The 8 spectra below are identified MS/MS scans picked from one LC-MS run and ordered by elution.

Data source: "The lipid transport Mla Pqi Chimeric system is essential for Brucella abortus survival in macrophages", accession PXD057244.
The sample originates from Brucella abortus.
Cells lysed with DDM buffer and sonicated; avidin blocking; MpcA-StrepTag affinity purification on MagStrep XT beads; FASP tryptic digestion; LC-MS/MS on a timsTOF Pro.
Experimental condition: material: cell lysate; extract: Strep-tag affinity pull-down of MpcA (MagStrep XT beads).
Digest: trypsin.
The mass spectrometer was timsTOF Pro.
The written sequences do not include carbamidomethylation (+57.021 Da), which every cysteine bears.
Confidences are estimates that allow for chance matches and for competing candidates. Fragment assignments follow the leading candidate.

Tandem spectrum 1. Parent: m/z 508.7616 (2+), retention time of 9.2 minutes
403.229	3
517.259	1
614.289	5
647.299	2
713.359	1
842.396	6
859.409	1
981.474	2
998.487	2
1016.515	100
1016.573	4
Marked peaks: 403.229 is y3 +VER | 647.299 is y5 +ED | 614.289 is b6 | 713.359 is b7 +V | 842.396 is b8 +E | 1016.515 is precursor
Best match: GVGREDVER
ID confidence: 0.90
PTMs: none; Monoisotopic mass: 1015.5047 Da; Mass error: +3.9 ppm; Share of listed intensity explained: 92%; Bond coverage: 4 of 8; Taxon: Brucella abortus

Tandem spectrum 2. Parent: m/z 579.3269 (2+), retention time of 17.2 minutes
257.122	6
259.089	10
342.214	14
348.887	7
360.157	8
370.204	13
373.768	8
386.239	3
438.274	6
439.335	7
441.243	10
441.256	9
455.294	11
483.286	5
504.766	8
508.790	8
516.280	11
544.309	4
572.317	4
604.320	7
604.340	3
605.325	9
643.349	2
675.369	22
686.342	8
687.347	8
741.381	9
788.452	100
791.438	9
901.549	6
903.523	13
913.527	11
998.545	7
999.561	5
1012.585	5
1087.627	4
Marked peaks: 604.340 is y5 | 675.369 is y6 +A | 788.452 is y7 +L | 901.549 is y8 +I | 257.122 is b3 +AAN | 370.204 is b4 +I | 483.286 is b5 +L | 386.239 is y3-H2O | 998.545 is y9-NH3 | 342.214 is a4
Best match: AANILAAEEKK
ID confidence: 0.90
PTMs: none; Monoisotopic mass: 1156.6452 Da; Mass error: -5.1 ppm; Share of listed intensity explained: 47%; Bond coverage: 4 of 10; Taxon: Brucella abortus

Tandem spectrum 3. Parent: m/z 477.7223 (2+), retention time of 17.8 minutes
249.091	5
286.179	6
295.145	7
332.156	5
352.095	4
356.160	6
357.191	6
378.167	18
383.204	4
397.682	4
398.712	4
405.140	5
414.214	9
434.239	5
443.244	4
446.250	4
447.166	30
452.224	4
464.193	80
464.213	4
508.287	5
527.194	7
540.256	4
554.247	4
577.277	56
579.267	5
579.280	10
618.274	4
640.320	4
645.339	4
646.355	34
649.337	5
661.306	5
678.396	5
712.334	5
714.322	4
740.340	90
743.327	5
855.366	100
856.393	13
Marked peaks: 464.193 is y3 +CER | 577.277 is y4 +I | 740.340 is y5 +Y | 855.366 is y6 +D | 378.167 is b3 +VDY | 447.166 is y3-NH3
Best match: VDYICER
ID confidence: 0.99
PTMs: only the fixed ones; Monoisotopic mass: 953.4277 Da; Mass error: +2.5 ppm; Share of listed intensity explained: 64%; Bond coverage: 4 of 6; Taxon: Brucella abortus

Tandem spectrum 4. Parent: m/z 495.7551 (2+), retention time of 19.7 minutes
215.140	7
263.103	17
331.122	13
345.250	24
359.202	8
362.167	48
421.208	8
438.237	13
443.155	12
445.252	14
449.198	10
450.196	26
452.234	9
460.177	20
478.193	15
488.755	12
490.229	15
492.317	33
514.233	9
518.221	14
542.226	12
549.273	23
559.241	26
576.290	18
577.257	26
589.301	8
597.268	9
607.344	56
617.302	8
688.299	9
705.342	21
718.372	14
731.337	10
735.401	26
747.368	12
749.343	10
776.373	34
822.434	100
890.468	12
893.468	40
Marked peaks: 445.252 is y4 | 576.290 is y5 +M | 705.342 is y6 +E | 776.373 is y7 +A | 215.140 is b2 +TL | 688.299 is y6-NH3
Best match: TLAEMGVNR
ID confidence: 0.90
PTMs: none; Monoisotopic mass: 989.4964 Da; Mass error: -0.8 ppm; Share of listed intensity explained: 13%; Bond coverage: 4 of 8; Taxon: Brucella abortus

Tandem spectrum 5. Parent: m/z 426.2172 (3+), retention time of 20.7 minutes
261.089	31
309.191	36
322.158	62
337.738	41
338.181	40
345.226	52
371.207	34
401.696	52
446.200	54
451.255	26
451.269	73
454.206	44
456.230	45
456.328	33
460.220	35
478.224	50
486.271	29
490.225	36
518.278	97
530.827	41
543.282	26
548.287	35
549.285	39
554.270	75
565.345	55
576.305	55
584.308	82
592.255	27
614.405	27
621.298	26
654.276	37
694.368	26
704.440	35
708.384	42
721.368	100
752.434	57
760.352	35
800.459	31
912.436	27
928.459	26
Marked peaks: 338.181 is y2 +YR | 451.269 is y3 +L | 928.459 is y7 | 478.224 is b4 | 548.287 is y4-NH3 | 460.220 is b4-H2O
Best match: GYKEAYNLYR
ID confidence: 0.90
PTMs: none; Monoisotopic mass: 1275.6248 Da; Mass error: +3.9 ppm; Share of listed intensity explained: 15%; Bond coverage: 4 of 9; Taxon: Brucella abortus

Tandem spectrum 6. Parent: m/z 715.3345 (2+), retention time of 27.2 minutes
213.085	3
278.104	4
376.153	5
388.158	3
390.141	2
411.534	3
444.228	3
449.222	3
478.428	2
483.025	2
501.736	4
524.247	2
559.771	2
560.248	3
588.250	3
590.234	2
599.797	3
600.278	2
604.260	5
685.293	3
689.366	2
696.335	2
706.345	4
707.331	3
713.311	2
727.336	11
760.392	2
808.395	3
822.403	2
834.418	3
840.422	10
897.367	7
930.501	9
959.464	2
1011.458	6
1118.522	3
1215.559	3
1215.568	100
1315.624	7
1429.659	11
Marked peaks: 727.336 is y6 | 840.422 is y7 +I | 1118.522 is y9 +DY | 1215.568 is y10 +P | 590.234 is b5 | 822.403 is y7-H2O | 1429.659 is precursor | 376.153 is internal-PDY | 604.260 is internal-PDYID
Best match: DVPDYIDVDHNK
ID confidence: 0.90
PTMs: none; Monoisotopic mass: 1428.6521 Da; Mass error: +1.6 ppm; Share of listed intensity explained: 60%; Bond coverage: 4 of 11; Taxon: Brucella abortus

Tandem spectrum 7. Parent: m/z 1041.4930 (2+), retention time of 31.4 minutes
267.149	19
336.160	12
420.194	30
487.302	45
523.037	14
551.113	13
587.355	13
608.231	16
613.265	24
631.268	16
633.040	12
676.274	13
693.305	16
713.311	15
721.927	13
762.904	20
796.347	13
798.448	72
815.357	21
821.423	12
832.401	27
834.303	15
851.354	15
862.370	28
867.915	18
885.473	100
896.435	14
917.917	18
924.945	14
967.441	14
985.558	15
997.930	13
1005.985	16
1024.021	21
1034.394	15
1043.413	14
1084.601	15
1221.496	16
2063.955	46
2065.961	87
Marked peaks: 487.302 is y5 | 798.448 is y8 +PDV | 885.473 is y9 +S | 1005.985 is y19++ | 420.194 is b4 | 336.160 is internal-YAT
Best match: ANYATGNCM[Oxidation]VVSPDVGGVVR
ID confidence: 0.90
PTMs: oxidation on M9; Monoisotopic mass: 2080.9670 Da; Mass error: +2.1 ppm; Share of listed intensity explained: 30%; Bond coverage: 5 of 19; Taxon: Brucella abortus

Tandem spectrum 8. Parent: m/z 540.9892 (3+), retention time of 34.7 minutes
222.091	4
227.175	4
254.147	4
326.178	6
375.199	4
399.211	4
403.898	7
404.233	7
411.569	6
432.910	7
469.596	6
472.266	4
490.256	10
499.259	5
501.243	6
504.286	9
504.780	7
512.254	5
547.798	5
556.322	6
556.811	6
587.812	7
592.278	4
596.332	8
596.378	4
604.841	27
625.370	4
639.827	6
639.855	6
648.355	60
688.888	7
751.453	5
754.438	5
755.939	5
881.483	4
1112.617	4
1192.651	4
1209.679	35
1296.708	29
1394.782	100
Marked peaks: 556.322 is y9++ | 604.841 is y10++ +P | 648.355 is y11++ +S | 1394.782 is y12 +V | 754.438 is y13++ +L | 227.175 is b2 +LL | 751.453 is y6-H2O | 881.483 is y7-NH3 | 547.798 is y9-NH3++ | 596.332 is y10-NH3++ | 639.855 is y11-NH3++ | 688.888 is y12-H2O++
Best match: LLVSPNVEPEVIRR
ID confidence: 0.90
PTMs: none; Monoisotopic mass: 1619.9359 Da; Mass error: +6.1 ppm; Share of listed intensity explained: 53%; Bond coverage: 5 of 13; Taxon: Brucella abortus